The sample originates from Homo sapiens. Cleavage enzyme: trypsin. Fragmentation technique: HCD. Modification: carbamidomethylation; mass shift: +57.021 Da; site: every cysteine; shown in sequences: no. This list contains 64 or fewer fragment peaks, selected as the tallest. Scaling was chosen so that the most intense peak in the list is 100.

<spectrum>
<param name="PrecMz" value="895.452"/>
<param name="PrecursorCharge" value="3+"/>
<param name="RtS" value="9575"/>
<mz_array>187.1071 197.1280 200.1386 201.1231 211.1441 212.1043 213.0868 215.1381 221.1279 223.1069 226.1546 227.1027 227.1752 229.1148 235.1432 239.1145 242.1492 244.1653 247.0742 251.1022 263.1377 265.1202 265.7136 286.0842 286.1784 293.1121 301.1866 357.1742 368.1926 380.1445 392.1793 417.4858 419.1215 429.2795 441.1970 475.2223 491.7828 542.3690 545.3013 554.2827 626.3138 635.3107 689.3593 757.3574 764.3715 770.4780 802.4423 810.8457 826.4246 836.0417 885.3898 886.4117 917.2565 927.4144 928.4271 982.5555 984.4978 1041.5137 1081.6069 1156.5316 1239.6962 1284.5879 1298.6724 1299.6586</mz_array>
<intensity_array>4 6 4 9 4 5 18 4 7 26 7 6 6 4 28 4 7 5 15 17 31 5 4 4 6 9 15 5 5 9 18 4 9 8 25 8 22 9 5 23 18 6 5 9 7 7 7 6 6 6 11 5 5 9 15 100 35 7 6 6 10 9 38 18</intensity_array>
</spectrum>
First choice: GDMDVSLPKVEGDMQVPDLDIKGPK as its M+1 isotope
Chance of being right: 0.90
Chemical formula: C115H191N29O40S2; Theoretical neutral mass: 2682.3245 Da; Protein's organism: Homo sapiens; Precursor neutral mass: 2683.334 Da (M+1 peak); Residues whose order the peaks leave open: G1-D4, V5-Q15, P17-D18, L19-D20, P24-K25
Assigned peaks: y2-H2O (226.1546); y2 (244.1653); b3-H2O (286.0842); y3 (301.1866); b4 (419.1215); y4 (429.2795); internal PDLD (441.1970); y9++ (491.7828); y5 (542.3690); internal PDLDI (554.2827); internal PKVEGD (626.3138); y7 (770.4780); y9 (982.5555); y10 (1081.6069)